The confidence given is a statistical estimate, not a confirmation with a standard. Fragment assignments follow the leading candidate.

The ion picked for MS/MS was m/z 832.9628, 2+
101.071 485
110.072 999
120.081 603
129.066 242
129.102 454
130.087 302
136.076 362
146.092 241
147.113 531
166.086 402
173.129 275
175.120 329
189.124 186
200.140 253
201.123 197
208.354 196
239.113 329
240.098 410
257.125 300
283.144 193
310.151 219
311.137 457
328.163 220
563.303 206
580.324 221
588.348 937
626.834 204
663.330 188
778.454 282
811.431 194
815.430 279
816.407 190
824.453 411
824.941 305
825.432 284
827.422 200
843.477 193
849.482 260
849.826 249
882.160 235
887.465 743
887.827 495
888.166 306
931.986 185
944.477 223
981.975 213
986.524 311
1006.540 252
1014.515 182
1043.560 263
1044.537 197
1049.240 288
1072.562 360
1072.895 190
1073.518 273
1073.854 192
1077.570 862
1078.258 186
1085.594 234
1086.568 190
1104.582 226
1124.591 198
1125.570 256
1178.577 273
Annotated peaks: 175.12 = y1 +R; 588.35 = y5; 887.47 = y8 +PSD; 986.52 = y9 +V; 1085.59 = y10 +V; 311.14 = b2 +YF; 580.32 = b4 +LR; 778.45 = b6 +VV; 1077.57 = b9 +PSD; 563.30 = b4-NH3; 283.14 = a2; 824.45 = p-NH3(2+); 101.07 = imm Q; 120.08 = imm F; 136.08 = imm Y
ID: YFLRVVPSDTLQAR
Confidence: 0.90
Other candidates: nothing close
Elemental formula: C76H121N21O21; Calculated mass: 1663.9046 Da; Protein: Metabotropic glutamate receptor 1 (Grm1, P97772); Position in protein: 200-213; Neutral mass: 1663.911 Da; Residues the ladder does not order: Y1-F2, L3-R4, P7-D9, T10-A13

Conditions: Source species: Mus musculus. Sample conditions: strain: C57BL/10J; extract: SDS lysate, MED FASP LysC and trypsin digest. Proteins were cut into peptides with trypsin. Fragmentation by HCD; spectra measured on Q Exactive HF.